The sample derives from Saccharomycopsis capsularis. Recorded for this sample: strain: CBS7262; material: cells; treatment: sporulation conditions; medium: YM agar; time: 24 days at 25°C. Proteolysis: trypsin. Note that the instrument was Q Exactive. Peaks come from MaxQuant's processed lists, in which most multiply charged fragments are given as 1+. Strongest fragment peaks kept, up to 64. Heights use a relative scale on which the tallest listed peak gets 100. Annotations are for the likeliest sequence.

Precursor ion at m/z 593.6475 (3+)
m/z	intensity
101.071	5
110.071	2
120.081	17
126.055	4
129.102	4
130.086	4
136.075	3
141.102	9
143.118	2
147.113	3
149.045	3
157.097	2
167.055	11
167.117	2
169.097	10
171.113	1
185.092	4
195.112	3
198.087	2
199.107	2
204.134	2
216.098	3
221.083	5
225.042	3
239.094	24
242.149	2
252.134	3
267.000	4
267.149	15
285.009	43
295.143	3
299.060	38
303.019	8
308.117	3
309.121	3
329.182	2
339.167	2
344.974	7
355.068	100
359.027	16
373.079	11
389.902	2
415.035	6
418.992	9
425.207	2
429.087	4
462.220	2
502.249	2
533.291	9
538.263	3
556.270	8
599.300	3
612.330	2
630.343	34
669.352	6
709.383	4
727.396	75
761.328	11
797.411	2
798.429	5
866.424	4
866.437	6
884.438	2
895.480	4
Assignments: 727.396 -> y7; 630.343 -> y6; 267.149 -> y5++; 169.097 -> b2; 141.102 -> a2; 533.291 -> y5; 556.270 -> b6; 866.437 -> b9-H2O; 669.352 -> b7; 101.071 -> imm(Q); 798.429 -> y8; 129.102 -> y1-H2O; 709.383 -> y7-H2O; 895.480 -> y9; 130.086 -> y1-NH3; 538.263 -> b6-H2O; 147.113 -> y1; 252.134 -> b3-H2O; 242.149 -> a3; 329.182 -> internal SQL; 884.438 -> b9; 797.411 -> b8; 612.330 -> y12++
Candidate: APTASQLQSPAPPPSTTK (confidence 99%)
Formula: C77H127N21O27; Monoisotopic mass: 1777.9210 Da; Precursor error: -0.2 ppm; Backbone bonds with an ion: 10 of 17; Protein: Lipid-binding protein (DASC09_013650, A0AAV5QI27); Stretches of unproven order: A1-P2, T3-Q6, P14-T17